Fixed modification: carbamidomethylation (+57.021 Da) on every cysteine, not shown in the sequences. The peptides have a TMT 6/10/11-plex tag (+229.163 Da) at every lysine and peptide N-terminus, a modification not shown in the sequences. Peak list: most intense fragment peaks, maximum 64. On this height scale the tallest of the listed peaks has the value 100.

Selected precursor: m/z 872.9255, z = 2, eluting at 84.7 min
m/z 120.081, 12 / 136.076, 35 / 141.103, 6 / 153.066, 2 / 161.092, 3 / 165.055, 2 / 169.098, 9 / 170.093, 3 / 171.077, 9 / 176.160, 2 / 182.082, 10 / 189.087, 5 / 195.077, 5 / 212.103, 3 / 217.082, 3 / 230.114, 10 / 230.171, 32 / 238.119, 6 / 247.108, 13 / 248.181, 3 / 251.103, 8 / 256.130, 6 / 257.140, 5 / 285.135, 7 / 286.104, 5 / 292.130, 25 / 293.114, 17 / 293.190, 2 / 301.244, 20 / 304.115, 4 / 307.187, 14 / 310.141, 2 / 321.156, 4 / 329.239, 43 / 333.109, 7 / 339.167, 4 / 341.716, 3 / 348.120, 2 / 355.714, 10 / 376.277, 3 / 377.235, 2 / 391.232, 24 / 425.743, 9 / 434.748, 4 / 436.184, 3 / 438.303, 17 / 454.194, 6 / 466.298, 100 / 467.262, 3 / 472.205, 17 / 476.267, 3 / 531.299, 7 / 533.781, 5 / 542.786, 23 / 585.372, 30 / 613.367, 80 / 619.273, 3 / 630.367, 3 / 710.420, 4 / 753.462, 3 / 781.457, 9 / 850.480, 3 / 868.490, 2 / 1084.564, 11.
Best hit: VHFPASTDYSTQY 0.99
Intensity explained: 82%; Backbone bonds with an ion: 9 of 12; Source protein: Plakophilin-4 (Pkp4, Q68FH0); Position in protein: 1146-1158; Organism: Mus musculus; Neutral mass: 1743.836 Da; Specificity: one end was not made by the enzyme
Peak annotations:
182.082	y1
310.141	y2
329.239	b1
466.298	b2
613.367	b3
710.420	b4
781.457	b5
868.490	b6
434.748	b6++
1084.564	b8
542.786	b8++
292.130	y2-H2O
293.114	y2-NH3
850.480	b6-H2O
425.743	b6-H2O++
476.267	b7-H2O++
533.781	b8-H2O++
301.244	a1
438.303	a2
585.372	a3
753.462	a5
141.103	int PA-CO
161.092	int ST-CO
169.098	int PA
171.077	int ST-H2O
189.087	int ST
212.103	int TQ-H2O
217.082	int TD
230.114	int TQ
238.119	int PAS-H2O
251.103	int YS
256.130	int PAS
257.140	int HF-CO
285.135	int HF
286.104	int STD-H2O
304.115	int STD
472.205	int PASTD
120.081	F immonium
136.076	Y immonium
230.171	cleaved tag

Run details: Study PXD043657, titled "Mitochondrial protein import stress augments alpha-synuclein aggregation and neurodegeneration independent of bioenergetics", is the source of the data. The sample is from Mus musculus. Experimental condition: material: spinal cord, Triton X-100 insoluble fraction; extract: 0.5% Triton X-100 insoluble fraction. The digestion used trypsin. Acquired on Orbitrap Fusion Lumos.